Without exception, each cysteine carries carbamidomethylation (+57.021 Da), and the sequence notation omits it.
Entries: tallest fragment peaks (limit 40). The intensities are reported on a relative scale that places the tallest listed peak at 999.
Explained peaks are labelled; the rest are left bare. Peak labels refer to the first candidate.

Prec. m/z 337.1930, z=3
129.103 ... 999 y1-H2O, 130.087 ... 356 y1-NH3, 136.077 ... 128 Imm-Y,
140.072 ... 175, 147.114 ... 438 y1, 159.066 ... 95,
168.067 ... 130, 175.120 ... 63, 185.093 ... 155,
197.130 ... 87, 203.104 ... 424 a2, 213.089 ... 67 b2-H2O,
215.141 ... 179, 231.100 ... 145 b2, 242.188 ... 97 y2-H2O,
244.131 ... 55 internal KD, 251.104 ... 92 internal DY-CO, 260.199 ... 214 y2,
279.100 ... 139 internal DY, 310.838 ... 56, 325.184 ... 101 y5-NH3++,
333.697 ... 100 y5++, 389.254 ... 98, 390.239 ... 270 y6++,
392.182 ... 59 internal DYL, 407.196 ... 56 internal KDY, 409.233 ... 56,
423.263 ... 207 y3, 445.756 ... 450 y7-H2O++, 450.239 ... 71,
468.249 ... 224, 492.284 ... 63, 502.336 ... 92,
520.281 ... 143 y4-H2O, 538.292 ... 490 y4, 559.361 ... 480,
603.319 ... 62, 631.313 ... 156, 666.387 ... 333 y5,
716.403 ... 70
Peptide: TELKDYLK
Confidence: 99%
PTMs: none; Elemental formula: C46H76N10O15; Calculated mass: 1008.5492 Da; Species: Homo sapiens; Stretches of unproven order: T1-E2

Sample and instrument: This sample is of Homo sapiens origin. Protease: trypsin. Fragmentation mode: HCD.